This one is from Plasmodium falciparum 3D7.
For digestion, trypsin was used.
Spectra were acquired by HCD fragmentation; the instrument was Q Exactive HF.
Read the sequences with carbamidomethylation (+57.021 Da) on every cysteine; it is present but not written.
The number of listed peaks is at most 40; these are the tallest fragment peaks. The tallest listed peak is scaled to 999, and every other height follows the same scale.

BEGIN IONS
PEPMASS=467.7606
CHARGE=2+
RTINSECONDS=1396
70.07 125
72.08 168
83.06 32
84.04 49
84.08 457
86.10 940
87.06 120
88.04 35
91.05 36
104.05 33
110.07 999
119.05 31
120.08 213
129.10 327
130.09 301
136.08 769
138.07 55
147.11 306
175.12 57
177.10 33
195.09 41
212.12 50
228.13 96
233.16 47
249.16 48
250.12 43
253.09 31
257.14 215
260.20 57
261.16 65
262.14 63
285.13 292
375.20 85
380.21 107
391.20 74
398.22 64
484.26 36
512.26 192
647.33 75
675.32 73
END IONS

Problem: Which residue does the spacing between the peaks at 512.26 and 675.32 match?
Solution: Subtraction gives 163.06, which matches the residue mass of tyrosine (Y) (163.06).

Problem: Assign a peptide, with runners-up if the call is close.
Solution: HFLNYLK
Confidence in the match: confident, 99%
Close rivals: none found

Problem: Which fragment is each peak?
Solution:
110.07	imm. H
86.10	imm. L/I
136.08	imm. Y
84.08	imm. K-17
129.10	y1-18
147.11	y1
130.09	y1-17
285.13	b2
257.14	a2
120.08	imm. F
512.26	b4
87.06	imm. N
380.21	b3-18
228.13	internal LN
375.20	internal FLN
647.33	a5
391.20	internal LNY
675.32	b5
261.16	internal FL
398.22	b3
260.20	y2
233.16	internal FL-28
484.26	a4

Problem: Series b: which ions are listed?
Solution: b2, b3, b4 and b5.